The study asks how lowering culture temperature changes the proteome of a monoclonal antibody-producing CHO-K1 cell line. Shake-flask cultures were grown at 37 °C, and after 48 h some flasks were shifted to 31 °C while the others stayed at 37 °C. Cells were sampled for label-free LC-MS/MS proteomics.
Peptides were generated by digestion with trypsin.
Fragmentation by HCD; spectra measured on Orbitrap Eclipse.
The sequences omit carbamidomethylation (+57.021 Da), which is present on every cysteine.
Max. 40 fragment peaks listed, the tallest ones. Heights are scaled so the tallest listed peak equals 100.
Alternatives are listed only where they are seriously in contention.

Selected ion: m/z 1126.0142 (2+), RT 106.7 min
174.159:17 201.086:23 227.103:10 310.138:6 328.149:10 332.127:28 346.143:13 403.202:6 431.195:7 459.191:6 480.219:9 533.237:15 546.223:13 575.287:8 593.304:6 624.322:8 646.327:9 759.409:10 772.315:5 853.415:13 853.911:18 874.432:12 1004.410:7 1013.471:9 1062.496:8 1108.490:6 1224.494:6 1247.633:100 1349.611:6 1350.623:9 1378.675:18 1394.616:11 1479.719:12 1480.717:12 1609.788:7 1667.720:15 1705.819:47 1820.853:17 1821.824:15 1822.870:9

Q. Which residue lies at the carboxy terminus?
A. R (arginine).

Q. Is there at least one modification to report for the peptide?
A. No, none to report.

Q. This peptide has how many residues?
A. Its length is 20 residues.

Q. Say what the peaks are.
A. 1247.633 -> y11 | 1705.819 -> y15 | 332.127 -> b3 | 201.086 -> b2 | 853.911 -> y15++ 13C | 1378.675 -> y12 | 1820.853 -> y16 | 346.143 -> internal MVD | 546.223 -> b5 | 853.415 -> y15++ | 1480.717 -> y13 13C | 1479.719 -> y13 | 874.432 -> y8 | 328.149 -> internal PET | 759.409 -> y7 | 227.103 -> internal PE | 646.327 -> y6 | 575.287 -> y5 | 624.322 -> y11++ | 1004.410 -> b9 | 431.195 -> b4 | 459.191 -> internal PETM | 310.138 -> internal PET-H2O | 403.202 -> a4 | 772.315 -> b7

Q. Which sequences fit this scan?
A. AEMVDPETMPYLDIANQTGR [99%]

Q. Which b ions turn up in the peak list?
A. b2, b3, b4, b5, b7 and b9.